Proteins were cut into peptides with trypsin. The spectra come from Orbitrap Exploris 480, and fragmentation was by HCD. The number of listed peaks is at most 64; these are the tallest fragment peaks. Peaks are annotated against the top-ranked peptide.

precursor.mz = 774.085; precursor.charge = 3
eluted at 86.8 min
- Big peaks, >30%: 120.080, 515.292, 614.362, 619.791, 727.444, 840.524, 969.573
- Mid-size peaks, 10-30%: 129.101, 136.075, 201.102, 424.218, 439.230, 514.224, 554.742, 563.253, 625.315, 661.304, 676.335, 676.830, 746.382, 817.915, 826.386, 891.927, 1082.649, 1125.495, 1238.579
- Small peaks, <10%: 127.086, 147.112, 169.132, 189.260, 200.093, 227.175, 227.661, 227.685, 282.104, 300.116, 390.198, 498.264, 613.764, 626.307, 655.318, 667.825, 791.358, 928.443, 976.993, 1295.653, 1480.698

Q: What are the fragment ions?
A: y5 at 515.29; y6 +V at 614.36; y7 +L at 727.44; y8 +I at 840.52; y9 +E at 969.57; y10 +L at 1082.65; b4 at 439.23; b5 +W at 625.32; b7 +SN at 826.39; b10 +PSD at 1125.50; b11 +L at 1238.58; b13 +LE at 1480.70; y5-NH3 at 498.26; int. LL at 227.18; int. PSD at 300.12

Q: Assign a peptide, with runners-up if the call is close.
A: NPQVWSNPSDLLEILVPGVSR
Reliability: confident

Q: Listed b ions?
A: b4, b5, b7, b10, b11 and b13.

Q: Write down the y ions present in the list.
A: y5, y6, y7, y8, y9 and y10.

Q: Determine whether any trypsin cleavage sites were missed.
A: Zero missed sites.

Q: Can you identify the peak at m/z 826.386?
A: You are looking at b7 at m/z 826.386, which corresponds to the first 7 residues (NPQVWSN), charge 1+.